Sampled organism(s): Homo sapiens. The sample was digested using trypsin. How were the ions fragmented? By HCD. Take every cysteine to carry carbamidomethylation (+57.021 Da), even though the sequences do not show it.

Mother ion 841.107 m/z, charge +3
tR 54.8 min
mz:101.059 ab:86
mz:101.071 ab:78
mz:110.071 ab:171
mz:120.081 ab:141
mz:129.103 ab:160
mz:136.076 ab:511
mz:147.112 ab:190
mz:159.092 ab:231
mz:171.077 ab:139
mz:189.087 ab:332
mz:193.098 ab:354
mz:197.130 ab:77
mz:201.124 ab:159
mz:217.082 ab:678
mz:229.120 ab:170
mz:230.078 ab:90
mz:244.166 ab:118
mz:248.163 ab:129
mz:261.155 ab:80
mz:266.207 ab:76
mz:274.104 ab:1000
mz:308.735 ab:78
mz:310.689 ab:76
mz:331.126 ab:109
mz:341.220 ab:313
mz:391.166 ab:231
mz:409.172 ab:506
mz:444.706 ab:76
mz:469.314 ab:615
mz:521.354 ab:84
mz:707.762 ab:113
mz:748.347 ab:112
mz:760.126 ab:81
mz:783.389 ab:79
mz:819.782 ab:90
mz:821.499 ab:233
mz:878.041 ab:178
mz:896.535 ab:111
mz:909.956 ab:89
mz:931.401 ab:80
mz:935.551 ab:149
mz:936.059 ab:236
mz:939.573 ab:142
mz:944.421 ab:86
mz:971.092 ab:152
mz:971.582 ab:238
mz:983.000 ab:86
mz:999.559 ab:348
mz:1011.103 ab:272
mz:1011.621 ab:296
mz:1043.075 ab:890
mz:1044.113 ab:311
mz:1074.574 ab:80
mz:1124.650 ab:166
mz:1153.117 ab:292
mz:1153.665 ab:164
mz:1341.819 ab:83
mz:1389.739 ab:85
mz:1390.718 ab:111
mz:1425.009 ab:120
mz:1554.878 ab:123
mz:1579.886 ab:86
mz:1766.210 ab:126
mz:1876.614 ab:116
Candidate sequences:
- TDGYSGADISIIVRDALM[Oxidation]QPVRK, probability 90%
Molecular formula: C108H181N31O36S
Calculated monoisotopic mass: 2520.3006 Da
Protein match: Vacuolar protein sorting-associated protein 4B (VPS4B, O75351)
Taxon: Homo sapiens
Order taken from the database: T1-D2, G6-R22
Peak assignments:
147.112  y1+
999.559  y18++
1043.075  y19++
1153.117  y21++
217.082  b2+
274.104  b3+
129.103  y1-H2O+
189.087  a2+
331.126  internal SGAD
101.071  imm(Q)
136.076  imm(Y)